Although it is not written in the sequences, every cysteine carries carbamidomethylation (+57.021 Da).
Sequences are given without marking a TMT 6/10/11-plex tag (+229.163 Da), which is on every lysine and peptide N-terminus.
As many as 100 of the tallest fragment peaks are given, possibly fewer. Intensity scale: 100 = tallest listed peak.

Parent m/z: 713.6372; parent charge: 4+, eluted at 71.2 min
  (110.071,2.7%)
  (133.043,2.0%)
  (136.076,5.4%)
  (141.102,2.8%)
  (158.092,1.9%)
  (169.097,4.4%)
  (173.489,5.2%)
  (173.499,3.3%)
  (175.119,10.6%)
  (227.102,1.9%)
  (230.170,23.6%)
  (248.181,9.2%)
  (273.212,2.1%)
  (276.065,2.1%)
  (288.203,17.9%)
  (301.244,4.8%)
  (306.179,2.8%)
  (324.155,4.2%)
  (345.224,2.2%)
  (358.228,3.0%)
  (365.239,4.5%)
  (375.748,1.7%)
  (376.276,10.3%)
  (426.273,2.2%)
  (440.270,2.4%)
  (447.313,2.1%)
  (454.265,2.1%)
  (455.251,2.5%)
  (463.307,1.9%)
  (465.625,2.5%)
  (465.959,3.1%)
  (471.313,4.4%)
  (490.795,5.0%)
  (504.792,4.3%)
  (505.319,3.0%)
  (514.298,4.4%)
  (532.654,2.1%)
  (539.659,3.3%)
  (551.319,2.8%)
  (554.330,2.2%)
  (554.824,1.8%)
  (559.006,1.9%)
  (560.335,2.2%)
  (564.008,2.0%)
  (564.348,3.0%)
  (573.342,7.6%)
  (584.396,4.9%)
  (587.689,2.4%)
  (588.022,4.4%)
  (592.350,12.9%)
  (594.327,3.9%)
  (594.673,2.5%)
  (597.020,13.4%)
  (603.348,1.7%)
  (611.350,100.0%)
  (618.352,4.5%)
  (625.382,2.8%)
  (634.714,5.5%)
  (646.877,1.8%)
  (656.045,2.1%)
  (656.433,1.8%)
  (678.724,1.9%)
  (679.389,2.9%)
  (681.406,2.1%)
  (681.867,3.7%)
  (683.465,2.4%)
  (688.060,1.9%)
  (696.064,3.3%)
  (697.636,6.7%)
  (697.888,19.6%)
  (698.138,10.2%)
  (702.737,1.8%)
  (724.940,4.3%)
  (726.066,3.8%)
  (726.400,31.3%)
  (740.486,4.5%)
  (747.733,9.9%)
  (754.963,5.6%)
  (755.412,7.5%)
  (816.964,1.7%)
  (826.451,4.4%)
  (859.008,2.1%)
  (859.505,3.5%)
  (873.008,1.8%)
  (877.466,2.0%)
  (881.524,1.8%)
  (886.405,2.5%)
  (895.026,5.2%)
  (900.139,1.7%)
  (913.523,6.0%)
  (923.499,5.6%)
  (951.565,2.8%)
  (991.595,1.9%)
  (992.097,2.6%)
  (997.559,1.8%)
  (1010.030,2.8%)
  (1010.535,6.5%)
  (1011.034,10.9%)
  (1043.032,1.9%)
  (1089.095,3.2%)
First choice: YKEEM(ox)KPATAICDPPELR, 0.99
Mods: oxidation on M5; Calculated mass: 2850.5228 Da; Error: -1.1 ppm; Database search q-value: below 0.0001; Order not shown by the fragments: Y1-K2, M5-T9, C12-D13, P15-E16
Fragment assignments: immonium C(cam) at 133.043, immonium Y at 136.076, y1-NH3 at 158.092, y1 at 175.119, cleaved tag at 230.170, y2 at 288.203, y5²⁺ at 306.179, PPE internal at 324.155, a1 at 365.239, b2²⁺ at 375.748, b3²⁺ at 440.270, PATAI internal at 454.265, b4²⁺ at 504.792, y4 at 514.298, y5-NH3 at 594.327, b9³⁺ at 594.673, y5 at 611.350, b10³⁺ at 618.352, b11³⁺ at 656.045, p-CH4SO⁴⁺ at 697.636, p-CH4SO⁴⁺ isotope at 697.888, p-CH4SO⁴⁺ 2nd isotope at 698.138, b13³⁺ at 747.733, y7 at 886.405

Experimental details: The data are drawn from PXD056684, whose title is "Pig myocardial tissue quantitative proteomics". The material is from Sus scrofa domesticus. Recorded for this sample: strain: Large White; material: myocardial tissue. Digestion was done with trypsin. Spectra from Orbitrap Fusion, fragmentation method HCD.